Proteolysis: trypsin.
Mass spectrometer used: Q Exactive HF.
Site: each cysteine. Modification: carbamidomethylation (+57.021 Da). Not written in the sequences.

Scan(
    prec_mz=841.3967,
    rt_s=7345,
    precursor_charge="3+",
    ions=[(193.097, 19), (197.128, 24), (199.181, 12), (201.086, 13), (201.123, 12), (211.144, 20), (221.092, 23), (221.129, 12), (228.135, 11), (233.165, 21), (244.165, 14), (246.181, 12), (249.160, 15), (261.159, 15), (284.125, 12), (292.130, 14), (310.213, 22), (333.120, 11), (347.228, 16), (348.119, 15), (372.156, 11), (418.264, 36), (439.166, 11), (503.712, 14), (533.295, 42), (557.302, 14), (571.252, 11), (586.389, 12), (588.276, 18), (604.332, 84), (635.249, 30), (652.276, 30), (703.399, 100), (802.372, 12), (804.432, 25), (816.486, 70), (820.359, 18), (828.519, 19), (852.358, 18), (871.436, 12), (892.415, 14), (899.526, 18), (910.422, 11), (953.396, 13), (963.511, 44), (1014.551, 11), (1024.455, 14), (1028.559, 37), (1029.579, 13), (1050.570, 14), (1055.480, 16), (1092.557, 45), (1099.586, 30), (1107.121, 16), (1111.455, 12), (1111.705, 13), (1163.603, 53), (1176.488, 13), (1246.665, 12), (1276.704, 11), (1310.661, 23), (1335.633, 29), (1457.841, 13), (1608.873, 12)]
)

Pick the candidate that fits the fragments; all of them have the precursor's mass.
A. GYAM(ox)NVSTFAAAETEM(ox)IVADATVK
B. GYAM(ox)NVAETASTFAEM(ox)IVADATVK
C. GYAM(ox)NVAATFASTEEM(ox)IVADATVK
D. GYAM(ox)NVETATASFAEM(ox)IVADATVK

B
Matches (b and y ions) = 13 for A, 19 for B, 13 for C and 17 for D.

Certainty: confident
Matched peaks:
a2: 193.097
AE internal: 201.086
y4-NH3++: 201.123
b2: 221.092
y2: 246.181
b3: 292.130
AM(ox)N internal: 333.120
y3: 347.228
AEM(ox) internal: 348.119
y4: 418.264
b4: 439.166
y5: 533.295
b6-CH4SO: 588.276
y6: 604.332
b6-NH3: 635.249
b6: 652.276
y7: 703.399
y8: 816.486
b8: 852.358
b9: 953.396
y9: 963.511
b10: 1024.455
y10-CH4SO: 1028.559
y10: 1092.557
b11: 1111.455
y11: 1163.603
y12-CH4SO: 1246.665
y12: 1310.661
Likely co-fragmented peptide: LPVIASLEQLDETALVEILTKPK, charge 3, m/z 840.82; its peaks: b2 211.144, y2 244.165, b3 310.213, y5 586.389, y7 828.519, y10 1111.705